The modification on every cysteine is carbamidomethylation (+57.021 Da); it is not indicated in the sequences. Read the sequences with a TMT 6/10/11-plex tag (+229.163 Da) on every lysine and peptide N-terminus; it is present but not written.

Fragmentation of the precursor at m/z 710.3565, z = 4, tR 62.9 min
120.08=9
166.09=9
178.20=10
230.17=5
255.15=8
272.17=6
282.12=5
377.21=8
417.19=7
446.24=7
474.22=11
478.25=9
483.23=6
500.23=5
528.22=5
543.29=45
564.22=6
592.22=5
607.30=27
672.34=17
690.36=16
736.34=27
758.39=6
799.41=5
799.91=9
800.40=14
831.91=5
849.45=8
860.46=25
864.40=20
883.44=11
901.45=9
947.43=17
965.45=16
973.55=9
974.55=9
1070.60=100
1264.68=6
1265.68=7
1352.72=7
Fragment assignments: y2 +PR 272.17; y4 +SS 446.24; y5 +P 543.29; y6 +F 690.36; y8 +GL 860.46; y9 +L 973.55; y10 +P 1070.60; y12 +GH 1264.68; b1 +M[+15.9949] 377.21; b2 +T 478.25; b3 +E 607.30; b4 +E 736.34; b5 +Q 864.40; b6 +T 965.45; y2-17 255.15; y6-18 672.34; b5-64 800.40; b6-64 901.45; b6-18 947.43; internal SGH 282.12; imm F 120.08; whole tag 230.17; y9 13C 974.55; y12 13C 1265.68
Putative peptide: M[+15.9949]TEEQTLVM[+15.9949]YSGHPLGLFPSSPR (prob. 99%)
Mods: oxidation on M1 and oxidation on M9 | Formula: C122[13C]4H197N30[15N]O39S2 | Matched intensity: 78% | Bond coverage: 14 of 22 | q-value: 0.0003 | Protein match: Urocanate hydratase (Uroc1, Q8VC12) | Precursor neutral mass: 2837.397 Da | Residues the ladder does not order: L7-S11, G12-H13, G16-L17, P22-R23

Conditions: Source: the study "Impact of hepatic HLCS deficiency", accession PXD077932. Organism of origin: Mus musculus. Conditions of this sample: run type: fraction series; material: liver; genotype: Hlcs floxed; time: 24 h fasted; tmt mix: eGFP-injected control and iCre-injected Hlcs liver knockout; fraction: 3. Proteolysis: trypsin. Which instrument and fragmentation? Orbitrap Fusion Lumos and HCD.